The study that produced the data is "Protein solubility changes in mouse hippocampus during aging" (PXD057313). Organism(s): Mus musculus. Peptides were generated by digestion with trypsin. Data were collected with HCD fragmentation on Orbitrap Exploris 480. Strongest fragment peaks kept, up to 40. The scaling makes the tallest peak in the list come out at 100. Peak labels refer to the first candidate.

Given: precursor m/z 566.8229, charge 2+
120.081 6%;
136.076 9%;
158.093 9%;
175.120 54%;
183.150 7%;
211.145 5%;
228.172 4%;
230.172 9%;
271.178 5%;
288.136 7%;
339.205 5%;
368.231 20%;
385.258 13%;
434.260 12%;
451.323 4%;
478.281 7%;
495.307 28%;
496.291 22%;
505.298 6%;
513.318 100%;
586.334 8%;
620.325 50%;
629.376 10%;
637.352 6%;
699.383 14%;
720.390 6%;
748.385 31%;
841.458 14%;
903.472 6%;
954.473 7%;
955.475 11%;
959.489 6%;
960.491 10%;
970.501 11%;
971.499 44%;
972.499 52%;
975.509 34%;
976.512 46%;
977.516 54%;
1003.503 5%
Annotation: 158.09 y1-NH3 | 175.12 y1 | 183.15 internal PL-CO | 211.15 internal PL | 271.18 y2-NH3 | 339.21 internal QPL | 368.23 y3-NH3 | 385.26 y3 | 434.26 b1 | 495.31 y4-H2O | 496.29 y4-NH3 | 505.30 b2 | 513.32 y4 | 620.33 b3 | 699.38 y6 | 720.39 a4 | 748.39 b4
Plausible peptides:
* (+304.21)-EADQPLR (95%)
Error: +9.1 ppm
Explained intensity: 51%
Bond coverage: 5 of 6
Observed mass: 1131.631 Da
Order not shown by the fragments: P5-L6